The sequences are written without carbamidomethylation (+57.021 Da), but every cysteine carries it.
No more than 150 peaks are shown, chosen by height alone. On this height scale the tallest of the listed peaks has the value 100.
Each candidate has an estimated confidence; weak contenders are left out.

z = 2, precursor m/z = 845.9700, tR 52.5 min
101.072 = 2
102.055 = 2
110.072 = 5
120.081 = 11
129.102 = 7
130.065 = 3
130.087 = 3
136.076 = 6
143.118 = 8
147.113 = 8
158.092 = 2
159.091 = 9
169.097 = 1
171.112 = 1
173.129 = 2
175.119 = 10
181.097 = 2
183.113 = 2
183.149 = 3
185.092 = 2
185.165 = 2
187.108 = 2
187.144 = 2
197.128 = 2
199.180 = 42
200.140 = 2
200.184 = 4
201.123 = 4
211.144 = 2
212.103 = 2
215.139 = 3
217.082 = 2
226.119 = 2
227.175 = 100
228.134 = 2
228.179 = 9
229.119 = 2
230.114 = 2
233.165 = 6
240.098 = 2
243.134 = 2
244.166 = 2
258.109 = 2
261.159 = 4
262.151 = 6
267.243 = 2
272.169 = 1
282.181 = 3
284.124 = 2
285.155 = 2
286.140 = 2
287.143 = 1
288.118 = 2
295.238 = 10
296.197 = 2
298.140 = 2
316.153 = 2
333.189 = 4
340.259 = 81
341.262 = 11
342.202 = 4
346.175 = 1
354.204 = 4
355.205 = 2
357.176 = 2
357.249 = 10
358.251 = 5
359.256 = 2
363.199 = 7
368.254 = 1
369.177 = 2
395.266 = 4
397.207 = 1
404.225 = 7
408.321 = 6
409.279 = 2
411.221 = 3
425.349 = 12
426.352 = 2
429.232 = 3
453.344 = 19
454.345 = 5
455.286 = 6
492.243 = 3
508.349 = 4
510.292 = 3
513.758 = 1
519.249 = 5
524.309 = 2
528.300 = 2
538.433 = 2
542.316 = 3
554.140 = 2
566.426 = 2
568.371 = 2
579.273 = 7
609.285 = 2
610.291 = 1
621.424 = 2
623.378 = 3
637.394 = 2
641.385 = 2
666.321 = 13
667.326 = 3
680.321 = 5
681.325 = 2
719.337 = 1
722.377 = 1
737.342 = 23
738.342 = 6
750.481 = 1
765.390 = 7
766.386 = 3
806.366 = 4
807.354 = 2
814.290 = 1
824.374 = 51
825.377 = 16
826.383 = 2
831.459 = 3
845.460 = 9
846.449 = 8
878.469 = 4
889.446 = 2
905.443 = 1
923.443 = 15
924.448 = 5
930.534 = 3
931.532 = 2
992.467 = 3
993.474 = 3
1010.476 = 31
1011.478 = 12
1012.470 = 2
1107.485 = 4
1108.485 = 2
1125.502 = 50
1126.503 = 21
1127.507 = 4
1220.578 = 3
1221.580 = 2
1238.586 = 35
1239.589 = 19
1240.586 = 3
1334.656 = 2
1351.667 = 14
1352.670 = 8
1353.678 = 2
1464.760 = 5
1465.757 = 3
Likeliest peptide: LLLLLDSVSGTSETSR [high, 90%]
Modified residues: none
Theoretical neutral mass: 1689.9149 Da
Error: +6.2 ppm
Explained intensity: 71%
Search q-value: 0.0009
Measured neutral mass: 1689.925 Da
Fragment assignments:
imm(E) 102.06
y1-NH3 158.09
int(SV-H2O) 169.10
y1 175.12
int(SV) 187.11
a2 199.18
a2 isotope 200.18
int(LD-CO) 201.12
int(SE) 217.08
b2 227.18
b2 isotope 228.18
int(LD) 229.12
y2 262.15
int(LDS-H2O) 298.14
int(LDS) 316.15
b3 340.26
b3 isotope 341.26
int(LLD) 342.20
y3-NH3 346.18
y3 363.20
a4 425.35
a4 isotope 426.35
int(LLDS) 429.23
b4 453.34
b4 isotope 454.35
int(LLLD) 455.29
y4 492.24
a5 538.43
b5 566.43
y5 579.27
y6 680.32
y6 isotope 681.33
y7-H2O 719.34
y7 737.34
y7 isotope 738.34
b7-H2O 750.48
y8-H2O 806.37
y8-NH3 807.35
y8 824.37
y8 isotope 825.38
y8 2nd isotope 826.38
y9 923.44
y9 isotope 924.45
y10-H2O 992.47
y10-H2O isotope 993.47
y10 1010.48
y10 isotope 1011.48
y11-H2O 1107.49
y11-H2O isotope 1108.49
y11 1125.50
y11 isotope 1126.50
y11 2nd isotope 1127.51
y12-H2O 1220.58
y12-H2O isotope 1221.58
y12 1238.59
y12 isotope 1239.59
y12 2nd isotope 1240.59
y13 1351.67
y13 isotope 1352.67
y13 2nd isotope 1353.68
y14 1464.76
y14 isotope 1465.76

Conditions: The sample was prepared from Arabidopsis thaliana. Recorded for this sample: material: 7-day-old seedling lysate. Protease used: trypsin. Acquisition instrument: Q Exactive HF-X.